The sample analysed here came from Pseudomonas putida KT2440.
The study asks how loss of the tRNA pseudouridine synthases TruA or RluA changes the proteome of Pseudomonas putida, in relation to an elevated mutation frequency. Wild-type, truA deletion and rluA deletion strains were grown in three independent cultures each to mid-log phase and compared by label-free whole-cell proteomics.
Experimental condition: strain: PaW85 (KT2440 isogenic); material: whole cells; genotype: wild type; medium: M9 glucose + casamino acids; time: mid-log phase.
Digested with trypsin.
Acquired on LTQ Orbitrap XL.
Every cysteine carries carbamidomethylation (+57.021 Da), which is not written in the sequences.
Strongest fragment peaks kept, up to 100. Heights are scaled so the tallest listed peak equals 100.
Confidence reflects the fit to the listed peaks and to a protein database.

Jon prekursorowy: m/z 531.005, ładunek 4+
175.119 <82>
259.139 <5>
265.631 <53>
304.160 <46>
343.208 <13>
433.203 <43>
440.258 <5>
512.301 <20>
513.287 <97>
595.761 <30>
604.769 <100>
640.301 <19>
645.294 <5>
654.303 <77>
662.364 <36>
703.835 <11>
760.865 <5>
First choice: TTYFRGDHTEVVNAPEER
Confidence: very strong, 99%
Monoisotopic mass: 2119.9923 Da | Cleavages seen: 9 of 17 | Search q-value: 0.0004 | Organism: Pseudomonas putida
Peaks accounted for: 604.769 -> b10++, 175.119 -> y1, 654.303 -> b11++, 265.631 -> y4++, 304.160 -> y2, 433.203 -> y3, 595.761 -> b10-H2O++, 640.301 -> y16+++, 703.835 -> b12++, 645.294 -> b11-H2O++, 760.865 -> b13++